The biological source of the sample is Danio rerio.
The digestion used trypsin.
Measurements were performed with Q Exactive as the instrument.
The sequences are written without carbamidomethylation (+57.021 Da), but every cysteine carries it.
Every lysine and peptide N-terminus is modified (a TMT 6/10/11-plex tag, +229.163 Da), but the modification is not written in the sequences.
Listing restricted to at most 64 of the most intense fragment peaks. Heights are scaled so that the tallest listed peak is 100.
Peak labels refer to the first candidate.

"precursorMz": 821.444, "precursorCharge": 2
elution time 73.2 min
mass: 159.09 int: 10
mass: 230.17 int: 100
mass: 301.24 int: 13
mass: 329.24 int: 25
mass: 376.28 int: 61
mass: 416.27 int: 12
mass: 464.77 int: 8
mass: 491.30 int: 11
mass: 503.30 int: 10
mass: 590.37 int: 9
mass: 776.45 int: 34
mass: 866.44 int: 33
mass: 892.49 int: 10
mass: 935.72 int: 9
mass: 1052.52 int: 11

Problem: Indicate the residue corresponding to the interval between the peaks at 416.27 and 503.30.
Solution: The residue matching the gap of 87.03 is serine (S), residue mass 87.03.

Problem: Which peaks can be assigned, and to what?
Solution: 159.09 W immonium, 230.17 cleaved tag, 301.24 a1+, 329.24 b1+, 376.28 y1+, 416.27 b2+, 491.30 y2+, 503.30 b3+, 590.37 y3+, 776.45 y4+, 866.44 b6+, 1052.52 b7+

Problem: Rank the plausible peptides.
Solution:
1) VSSFTDWVDK | 99%

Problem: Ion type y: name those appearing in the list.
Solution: y1, y2, y3 and y4.

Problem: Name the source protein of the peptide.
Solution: Elastase 3 like isoform X1 (ela3l, A0A8M9QDY3), residues 255 to 264.